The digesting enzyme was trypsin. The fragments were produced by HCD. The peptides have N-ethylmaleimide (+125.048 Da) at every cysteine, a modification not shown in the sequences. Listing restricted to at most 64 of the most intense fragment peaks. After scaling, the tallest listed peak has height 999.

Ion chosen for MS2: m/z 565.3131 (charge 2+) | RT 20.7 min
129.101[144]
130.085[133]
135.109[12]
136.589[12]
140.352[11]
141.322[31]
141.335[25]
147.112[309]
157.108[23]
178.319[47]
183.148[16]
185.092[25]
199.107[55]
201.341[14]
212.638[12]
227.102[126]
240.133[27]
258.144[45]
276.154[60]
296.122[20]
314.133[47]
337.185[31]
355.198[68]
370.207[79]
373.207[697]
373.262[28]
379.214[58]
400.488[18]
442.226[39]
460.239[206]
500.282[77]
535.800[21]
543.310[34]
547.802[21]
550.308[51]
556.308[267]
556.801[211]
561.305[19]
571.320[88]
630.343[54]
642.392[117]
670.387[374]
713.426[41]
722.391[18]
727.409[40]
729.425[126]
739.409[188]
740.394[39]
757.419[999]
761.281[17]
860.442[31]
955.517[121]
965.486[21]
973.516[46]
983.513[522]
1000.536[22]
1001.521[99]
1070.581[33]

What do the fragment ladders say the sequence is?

The precursor, m/z 565.3131 with charge state 2+, has neutral mass 1128.612 Da.

y ladder (C-terminus first), start = water + proton (19.018):
y1 147.112: +128.094 = K
y2 276.154: +129.042 = E
y3 373.207: +97.053 = P
y4 460.239: +87.032 = S
y6 630.343: +170.104 = a gap that fits A + V, or G + L/I (order open)
y8 860.442: +230.099 = a gap that fits E + T, or M + V (order open)
y9 973.516: +113.074 = L/I
Between the last y ion and the whole peptide (MH+): 156.10 = R

In the b series, reading runs from the N-terminus and begins at a proton (1.007):
b? 500.282: +499.275 = an unassigned stretch
b? 571.320: +71.038 = A
b? 670.387: +99.067 = V
b? 757.419: +87.032 = S
b? 983.513: +226.094 = a gap that fits E + P (order open)
Spacing between the final b ion and MH+ minus water: 128.10 = K

So far the sequence reads RL<gap 230.099>AVSPEK, with masses in place of the unread parts. L = Leu or Ile.

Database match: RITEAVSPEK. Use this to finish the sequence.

TE weighs 230.090, for the gap of 230.099.
The peptide's calculated mass is 1128.614 Da.

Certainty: confident, 99%
Ions assigned: 147.11 y1; 276.15 y2; 373.21 y3; 460.24 y4; 630.34 y6; 860.44 y8; 973.52 y9; 500.28 b4; 571.32 b5; 670.39 b6; 757.42 b7; 379.21 b7 2+; 983.51 b9; 129.10 y1-H2O; 130.09 y1-NH3; 258.14 y2-H2O; 355.20 y3-H2O; 442.23 y4-H2O; 955.52 y9-H2O; 739.41 b7-H2O; 740.39 b7-NH3; 370.21 b7-H2O 2+; 642.39 a6; 729.43 a7; 556.31 prec-H2O 2+; 556.80 prec-NH3 2+; 185.09 int. SP; 199.11 int. PE-CO; 227.10 int. PE; 296.12 int. SPE-H2O; 314.13 int. SPE